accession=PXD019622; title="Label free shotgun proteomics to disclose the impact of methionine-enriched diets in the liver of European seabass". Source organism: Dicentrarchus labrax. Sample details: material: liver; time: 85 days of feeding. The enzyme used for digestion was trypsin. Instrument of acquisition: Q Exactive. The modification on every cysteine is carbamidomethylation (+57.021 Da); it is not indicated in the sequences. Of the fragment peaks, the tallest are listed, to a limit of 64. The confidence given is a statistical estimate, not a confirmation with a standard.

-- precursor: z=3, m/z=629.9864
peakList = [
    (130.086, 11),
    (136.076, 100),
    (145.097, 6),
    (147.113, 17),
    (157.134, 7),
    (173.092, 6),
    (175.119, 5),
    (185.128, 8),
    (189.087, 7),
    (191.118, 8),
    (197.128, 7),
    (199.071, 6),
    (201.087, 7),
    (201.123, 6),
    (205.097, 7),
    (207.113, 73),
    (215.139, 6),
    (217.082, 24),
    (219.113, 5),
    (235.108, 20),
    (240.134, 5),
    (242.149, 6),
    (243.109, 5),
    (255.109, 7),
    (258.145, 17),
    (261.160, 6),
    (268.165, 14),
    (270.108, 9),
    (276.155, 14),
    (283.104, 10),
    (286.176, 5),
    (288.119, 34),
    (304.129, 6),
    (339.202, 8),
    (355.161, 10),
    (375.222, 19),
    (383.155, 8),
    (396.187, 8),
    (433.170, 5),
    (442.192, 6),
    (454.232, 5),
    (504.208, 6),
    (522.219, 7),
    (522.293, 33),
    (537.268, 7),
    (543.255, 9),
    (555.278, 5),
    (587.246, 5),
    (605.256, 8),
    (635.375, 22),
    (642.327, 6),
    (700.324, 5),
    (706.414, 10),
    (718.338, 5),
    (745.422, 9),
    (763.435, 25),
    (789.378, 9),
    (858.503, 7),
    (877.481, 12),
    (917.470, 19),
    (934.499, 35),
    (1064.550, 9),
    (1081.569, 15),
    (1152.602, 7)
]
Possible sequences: {"AYSEALTAFGNGALFVEK": "99%"}
Chemical formula: C87H130N20O27
Monoisotopic mass: 1886.9414 Da
Backbone bonds with an ion: 13 of 17
Organism: Dicentrarchus labrax
Measured neutral mass: 1886.937 Da
Stretches of unproven order: A1-Y2, S3-A5, L6-T7
Peak annotations: 147.113 -> y1, 276.155 -> y2, 375.222 -> y3, 522.293 -> y4, 635.375 -> y5, 706.414 -> y6, 763.435 -> y7, 877.481 -> y8, 934.499 -> y9, 1081.569 -> y10, 1152.602 -> y11, 235.108 -> b2, 522.219 -> b5, 130.086 -> y1-17, 258.145 -> y2-18, 745.422 -> y7-18, 917.470 -> y9-17, 1064.550 -> y10-17, 304.129 -> b3-18, 433.170 -> b4-18, 504.208 -> b5-18, 718.338 -> b7-18, 789.378 -> b8-18, 207.113 -> a2, 145.097 -> int TA-28, 157.134 -> int AL-28, 173.092 -> int TA, 185.128 -> int AL, 189.087 -> int SE-28, 191.118 -> int AF-28, 197.128 -> int LT-18, 199.071 -> int SE-18, 201.087 -> int EA, 205.097 -> int FG, 215.139 -> int LT, 217.082 -> int SE, 219.113 -> int AF, 242.149 -> int GAL, 243.109 -> int NGA, 261.160 -> int LF, 268.165 -> int ALT-18, 270.108 -> int SEA-18, 286.176 -> int ALT, 288.119 -> int SEA, 136.076 -> imm(Y)